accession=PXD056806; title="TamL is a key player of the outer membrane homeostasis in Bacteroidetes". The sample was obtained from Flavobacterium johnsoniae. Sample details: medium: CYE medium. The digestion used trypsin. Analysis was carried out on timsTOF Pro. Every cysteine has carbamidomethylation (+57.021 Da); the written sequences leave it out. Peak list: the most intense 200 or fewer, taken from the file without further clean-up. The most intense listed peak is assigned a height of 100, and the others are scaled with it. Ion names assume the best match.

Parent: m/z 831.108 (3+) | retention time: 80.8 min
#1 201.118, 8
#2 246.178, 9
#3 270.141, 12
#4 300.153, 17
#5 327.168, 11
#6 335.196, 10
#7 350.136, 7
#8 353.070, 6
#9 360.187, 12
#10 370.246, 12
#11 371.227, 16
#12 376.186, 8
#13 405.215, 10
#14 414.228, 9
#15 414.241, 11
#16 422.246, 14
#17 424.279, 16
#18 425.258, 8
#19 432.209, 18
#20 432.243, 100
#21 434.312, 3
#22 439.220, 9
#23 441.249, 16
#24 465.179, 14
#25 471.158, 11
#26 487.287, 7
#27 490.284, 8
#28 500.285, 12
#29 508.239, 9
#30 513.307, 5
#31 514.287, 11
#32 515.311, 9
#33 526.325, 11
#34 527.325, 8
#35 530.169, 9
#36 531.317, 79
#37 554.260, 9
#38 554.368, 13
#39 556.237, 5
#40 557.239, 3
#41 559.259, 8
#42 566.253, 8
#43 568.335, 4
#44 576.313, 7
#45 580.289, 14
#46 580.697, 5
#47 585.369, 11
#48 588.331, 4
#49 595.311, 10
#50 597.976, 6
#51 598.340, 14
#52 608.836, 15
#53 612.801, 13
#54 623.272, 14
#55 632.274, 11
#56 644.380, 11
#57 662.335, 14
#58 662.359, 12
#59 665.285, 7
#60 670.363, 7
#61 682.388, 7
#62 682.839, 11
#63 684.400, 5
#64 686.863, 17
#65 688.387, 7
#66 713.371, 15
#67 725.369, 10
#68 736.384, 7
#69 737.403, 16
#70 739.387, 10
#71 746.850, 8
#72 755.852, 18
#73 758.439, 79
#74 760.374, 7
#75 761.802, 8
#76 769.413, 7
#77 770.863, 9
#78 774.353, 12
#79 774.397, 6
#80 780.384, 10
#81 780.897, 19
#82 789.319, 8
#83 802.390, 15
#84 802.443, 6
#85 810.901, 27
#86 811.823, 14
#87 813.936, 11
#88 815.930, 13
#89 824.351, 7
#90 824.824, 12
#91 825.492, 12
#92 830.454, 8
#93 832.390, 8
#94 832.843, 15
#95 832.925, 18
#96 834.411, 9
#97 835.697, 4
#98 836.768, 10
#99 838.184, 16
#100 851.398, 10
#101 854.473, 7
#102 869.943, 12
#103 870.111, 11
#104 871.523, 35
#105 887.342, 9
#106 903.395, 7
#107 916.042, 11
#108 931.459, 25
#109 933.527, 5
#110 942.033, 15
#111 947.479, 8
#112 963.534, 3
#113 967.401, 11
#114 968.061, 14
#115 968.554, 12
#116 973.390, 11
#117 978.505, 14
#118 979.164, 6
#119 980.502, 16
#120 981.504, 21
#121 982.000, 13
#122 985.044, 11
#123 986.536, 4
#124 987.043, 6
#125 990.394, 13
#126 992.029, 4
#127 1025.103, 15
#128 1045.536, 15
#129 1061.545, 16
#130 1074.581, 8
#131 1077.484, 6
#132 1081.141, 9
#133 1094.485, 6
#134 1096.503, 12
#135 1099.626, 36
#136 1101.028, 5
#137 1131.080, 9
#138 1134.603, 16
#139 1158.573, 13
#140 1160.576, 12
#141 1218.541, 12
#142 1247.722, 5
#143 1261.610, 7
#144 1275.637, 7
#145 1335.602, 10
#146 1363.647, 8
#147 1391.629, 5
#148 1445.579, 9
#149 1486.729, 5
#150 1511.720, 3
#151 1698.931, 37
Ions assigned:
- y4, 432.243
- y7, 758.439
- y5, 531.317
- y10, 1099.626
- y8, 871.523
- b4, 371.227
- y19-18(2+), 978.505
- b12, 1158.573
- b7, 662.359
- b5-18, 500.285
- y4-18, 414.241
- y5-17, 514.287
- y3, 335.196
- y22-18(2+), 1131.080
- FDL internal, 376.186
- SFD internal, 350.136
- y5-18, 513.307
Putative peptide: VISAFSGPADVNSFDLINIVPSTK, 0.90
Theoretical neutral mass: 2490.3006 Da; Share of listed intensity explained: 25%; Backbone bonds with an ion: 9 of 23; Protein match: Phenylalanine-4-hydroxylase (SAMN05444388_11391, A0A1M5UBZ9); Residues whose order the peaks leave open: V1-A4, F5-G7, P8-N12, S13-F14, D15-L16, N18-I19, S22-K24